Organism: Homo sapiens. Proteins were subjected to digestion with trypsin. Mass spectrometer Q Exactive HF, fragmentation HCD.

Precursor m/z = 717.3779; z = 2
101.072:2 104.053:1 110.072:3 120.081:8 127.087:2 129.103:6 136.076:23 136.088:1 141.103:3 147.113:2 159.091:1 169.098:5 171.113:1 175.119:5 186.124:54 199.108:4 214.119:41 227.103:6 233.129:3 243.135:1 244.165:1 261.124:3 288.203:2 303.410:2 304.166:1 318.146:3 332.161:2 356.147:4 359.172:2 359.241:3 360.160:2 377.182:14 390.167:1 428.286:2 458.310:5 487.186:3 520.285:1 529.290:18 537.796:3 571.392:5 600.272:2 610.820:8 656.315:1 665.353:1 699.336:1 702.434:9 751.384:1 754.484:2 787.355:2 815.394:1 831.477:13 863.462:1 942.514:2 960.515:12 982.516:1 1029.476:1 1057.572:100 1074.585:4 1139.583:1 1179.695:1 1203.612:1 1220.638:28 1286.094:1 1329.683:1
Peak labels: y9 (1057.572) | a2 (186.124) | b2 (214.119) | y10 (1220.638) | Y immonium (136.076) | y9^2+ (529.290) | b3 (377.182) | y7 (831.477) | y8 (960.515) | y6 (702.434) | y10^2+ (610.820) | internal PE (227.103) | y5 (571.392) | y1 (175.119) | y4 (458.310) | internal PE-CO (199.108) | internal PEE (356.147) | internal YP-CO (233.129) | y3 (359.241) | internal PEEM (487.186) | internal YP (261.124) | b3-H2O (359.172) | y2 (288.203) | internal PEEMI (600.272) | y8-H2O (942.514) | b3-NH3 (360.160) | y9-H2O^2+ (520.285) | internal YPE (390.167) | internal PEEMIV (699.336) | y10-NH3 (1203.612) | internal VA (171.113) | M immonium (104.053)
Peptide call: NVYPEEMIVALR, probability 0.99
Mods: none
Calculated mass: 1432.7384 Da
Mass error: +2.0 ppm
Explained intensity: 84%
Bond coverage: 10 of 11
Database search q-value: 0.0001
Protein: Regulation of nuclear pre-mRNA domain-containing protein 2 (RPRD2, Q5VT52)
Residues: 131-142
Protein's organism: Homo sapiens
Measured neutral mass: 1432.741 Da